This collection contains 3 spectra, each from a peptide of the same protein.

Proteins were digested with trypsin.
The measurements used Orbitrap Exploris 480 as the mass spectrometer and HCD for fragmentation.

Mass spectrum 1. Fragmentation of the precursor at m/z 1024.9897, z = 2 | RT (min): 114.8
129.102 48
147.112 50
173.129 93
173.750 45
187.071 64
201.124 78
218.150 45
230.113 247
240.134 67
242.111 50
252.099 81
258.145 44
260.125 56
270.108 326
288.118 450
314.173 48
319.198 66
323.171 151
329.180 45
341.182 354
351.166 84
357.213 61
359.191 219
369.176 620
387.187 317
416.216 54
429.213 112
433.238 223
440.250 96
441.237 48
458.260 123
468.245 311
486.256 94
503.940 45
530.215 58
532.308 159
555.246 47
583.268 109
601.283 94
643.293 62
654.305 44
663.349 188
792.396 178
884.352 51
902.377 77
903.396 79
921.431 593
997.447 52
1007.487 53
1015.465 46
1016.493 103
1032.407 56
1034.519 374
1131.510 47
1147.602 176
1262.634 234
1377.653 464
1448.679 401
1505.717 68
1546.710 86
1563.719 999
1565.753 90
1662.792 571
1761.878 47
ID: EGTVVDADDLIEEMVNTAK
Confidence: confident, 99%
Other possibilities: none found
Assignments: 129.102 (y1-H2O), 147.112 (y1), 187.071 (b2), 201.124 (y2-NH3), 218.150 (y2), 240.134 (int(GTV-H2O)), 258.145 (int(GTV)), 260.125 (a3), 270.108 (b3-H2O), 288.118 (b3), 314.173 (int(VVD)), 319.198 (y3), 357.213 (int(GTVV)), 359.191 (a4), 369.176 (b4-H2O), 387.187 (b4), 416.216 (y4-NH3), 433.238 (y4), 458.260 (a5), 468.245 (b5-H2O), 486.256 (b5), 532.308 (y5), 583.268 (b6-H2O), 601.283 (b6), 654.305 (b7-H2O), 663.349 (y6), 792.396 (y7), 884.352 (b9-H2O), 902.377 (b9), 921.431 (y8), 997.447 (b10-H2O), 1015.465 (b10), 1034.519 (y9), 1147.602 (y10), 1262.634 (y11), 1377.653 (y12), 1448.679 (y13), 1546.710 (y14-NH3), 1563.719 (y14), 1662.792 (y15), 1761.878 (y16)

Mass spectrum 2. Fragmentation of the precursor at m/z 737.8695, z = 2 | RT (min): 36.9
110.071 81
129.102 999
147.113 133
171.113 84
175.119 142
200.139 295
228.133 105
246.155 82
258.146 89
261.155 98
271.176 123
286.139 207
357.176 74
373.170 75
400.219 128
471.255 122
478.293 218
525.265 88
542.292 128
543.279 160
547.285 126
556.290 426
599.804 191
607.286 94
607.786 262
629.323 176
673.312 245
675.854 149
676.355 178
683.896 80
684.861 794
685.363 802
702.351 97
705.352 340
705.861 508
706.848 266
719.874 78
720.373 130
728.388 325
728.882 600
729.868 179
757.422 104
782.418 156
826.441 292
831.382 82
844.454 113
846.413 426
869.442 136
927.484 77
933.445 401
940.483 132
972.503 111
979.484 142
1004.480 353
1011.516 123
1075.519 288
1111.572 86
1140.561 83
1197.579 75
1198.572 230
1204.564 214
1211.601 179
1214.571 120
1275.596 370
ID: AKAEAASPLM(+15.99)NEAR
Confidence: confident, 99%
Other possibilities: none found
Assignments: 175.119 (y1), 200.139 (b2), 246.155 (y2), 271.176 (b3), 400.219 (b4), 471.255 (b5), 525.265 (b6-NH3), 542.292 (b6), 629.323 (b7), 685.363 (y6-CH4SO), 702.351 (y13++), 782.418 (y7-CH4SO), 846.413 (y7), 869.442 (y8-CH4SO), 933.445 (y8), 940.483 (y9-CH4SO), 1004.480 (y9), 1011.516 (y10-CH4SO), 1075.519 (y10), 1140.561 (y11-CH4SO), 1204.564 (y11), 1211.601 (y12-CH4SO), 1275.596 (y12)

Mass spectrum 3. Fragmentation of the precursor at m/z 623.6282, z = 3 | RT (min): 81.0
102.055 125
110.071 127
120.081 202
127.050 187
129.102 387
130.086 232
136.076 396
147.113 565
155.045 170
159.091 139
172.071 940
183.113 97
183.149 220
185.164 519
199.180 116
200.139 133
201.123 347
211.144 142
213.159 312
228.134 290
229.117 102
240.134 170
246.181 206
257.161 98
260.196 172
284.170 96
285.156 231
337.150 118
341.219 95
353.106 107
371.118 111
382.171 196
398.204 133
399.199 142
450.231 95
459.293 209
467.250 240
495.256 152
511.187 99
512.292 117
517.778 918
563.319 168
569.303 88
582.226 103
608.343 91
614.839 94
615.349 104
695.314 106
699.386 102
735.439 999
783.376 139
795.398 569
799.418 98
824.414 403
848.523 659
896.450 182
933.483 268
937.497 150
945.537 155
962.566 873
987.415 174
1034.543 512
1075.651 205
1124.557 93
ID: EDGSVWADLTPEGLDHK
Confidence: confident, 99%
Other possibilities: none found
Assignments: 102.055 (a1), 110.071 (imm H), 129.102 (y1-H2O), 130.086 (y1-NH3), 147.113 (y1), 159.091 (imm W), 284.170 (y2), 285.156 (y5++), 371.118 (b4-H2O), 382.171 (y3-NH3), 398.204 (y7++), 399.199 (y3), 495.256 (y4-NH3), 569.303 (y5), 795.398 (y7), 896.450 (y8), 1124.557 (y10)
Probably co-isolated: GNLNLLYNVVK/2 at m/z 623.86, with 172.071 (b2), 246.181 (y2), 459.293 (y4), 735.439 (y6), 848.523 (y7), 962.566 (y8), 1075.651 (y9)

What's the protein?
Arginine--tRNA ligase (argS, A0A6N2UXY6, Bacteroides intestinalis).

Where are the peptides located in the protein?
AKAEAASPLMNEAR (230-243), EDGSVWADLTPEGLDHK (312-328), EGTVVDADDLIEEMVNTAK (408-426).

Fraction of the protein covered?
Of the 605 residues in the protein, the peptides cover 50, or 8%.